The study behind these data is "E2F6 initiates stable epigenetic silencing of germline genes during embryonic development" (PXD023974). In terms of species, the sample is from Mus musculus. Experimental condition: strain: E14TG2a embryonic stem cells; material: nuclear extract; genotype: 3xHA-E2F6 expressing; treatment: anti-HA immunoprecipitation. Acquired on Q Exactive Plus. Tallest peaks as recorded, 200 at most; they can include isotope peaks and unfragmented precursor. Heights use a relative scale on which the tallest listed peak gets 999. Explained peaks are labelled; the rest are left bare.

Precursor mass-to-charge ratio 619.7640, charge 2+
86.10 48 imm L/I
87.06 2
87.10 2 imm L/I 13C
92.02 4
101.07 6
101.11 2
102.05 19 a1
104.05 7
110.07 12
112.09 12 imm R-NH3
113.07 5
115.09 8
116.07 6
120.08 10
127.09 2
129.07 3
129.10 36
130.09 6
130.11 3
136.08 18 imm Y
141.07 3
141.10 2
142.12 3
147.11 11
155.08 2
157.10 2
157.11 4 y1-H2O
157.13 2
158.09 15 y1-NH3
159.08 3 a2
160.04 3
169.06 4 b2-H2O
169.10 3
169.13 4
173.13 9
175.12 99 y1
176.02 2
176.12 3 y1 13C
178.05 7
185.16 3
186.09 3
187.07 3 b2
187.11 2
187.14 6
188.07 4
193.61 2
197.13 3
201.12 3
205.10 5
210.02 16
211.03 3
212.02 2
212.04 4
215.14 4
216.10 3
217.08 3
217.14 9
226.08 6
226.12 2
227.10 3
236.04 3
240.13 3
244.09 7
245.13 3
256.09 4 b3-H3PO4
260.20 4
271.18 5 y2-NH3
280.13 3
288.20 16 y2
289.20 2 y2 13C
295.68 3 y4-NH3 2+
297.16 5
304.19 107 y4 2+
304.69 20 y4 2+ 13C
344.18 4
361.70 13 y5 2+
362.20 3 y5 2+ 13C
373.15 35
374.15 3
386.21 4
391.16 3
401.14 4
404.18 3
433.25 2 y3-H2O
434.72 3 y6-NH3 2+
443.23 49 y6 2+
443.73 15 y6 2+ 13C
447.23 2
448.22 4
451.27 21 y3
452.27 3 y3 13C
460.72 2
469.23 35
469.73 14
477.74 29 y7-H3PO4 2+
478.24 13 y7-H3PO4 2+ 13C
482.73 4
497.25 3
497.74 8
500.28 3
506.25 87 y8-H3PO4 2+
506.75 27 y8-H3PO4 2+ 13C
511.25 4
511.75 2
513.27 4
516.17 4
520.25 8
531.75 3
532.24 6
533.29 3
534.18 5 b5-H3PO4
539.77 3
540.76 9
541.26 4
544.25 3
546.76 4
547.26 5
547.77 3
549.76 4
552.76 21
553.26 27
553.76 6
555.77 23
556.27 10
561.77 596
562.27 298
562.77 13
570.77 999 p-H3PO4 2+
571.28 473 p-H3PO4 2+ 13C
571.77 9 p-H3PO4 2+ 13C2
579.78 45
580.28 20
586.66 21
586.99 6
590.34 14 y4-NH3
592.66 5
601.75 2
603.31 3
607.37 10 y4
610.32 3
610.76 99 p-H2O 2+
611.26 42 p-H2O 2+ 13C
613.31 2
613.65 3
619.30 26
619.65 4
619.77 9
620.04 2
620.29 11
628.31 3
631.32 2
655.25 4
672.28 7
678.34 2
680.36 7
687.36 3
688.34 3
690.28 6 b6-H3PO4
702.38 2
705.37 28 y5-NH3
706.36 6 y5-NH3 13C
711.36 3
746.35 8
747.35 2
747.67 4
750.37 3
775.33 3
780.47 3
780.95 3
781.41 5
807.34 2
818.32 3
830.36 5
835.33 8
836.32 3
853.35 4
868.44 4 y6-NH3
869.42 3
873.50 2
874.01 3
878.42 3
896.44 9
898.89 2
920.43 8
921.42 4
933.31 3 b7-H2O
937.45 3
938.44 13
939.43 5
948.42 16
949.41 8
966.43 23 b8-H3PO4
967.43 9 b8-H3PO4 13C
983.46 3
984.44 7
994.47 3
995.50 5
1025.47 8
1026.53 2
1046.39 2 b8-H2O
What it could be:
1. EGS(ph)YDRYLR (confidence 99%)
Modified residues: phosphorylation on S3 | Explained intensity: 57% | Bond coverage: 7 of 8 | Protein match: Nuclear receptor coactivator 5 (Ncoa5, Q91W39) | Protein positions: 124-132 | Organism: Mus musculus | Neutral mass: 1237.513 Da | Order not shown by the fragments: E1-G2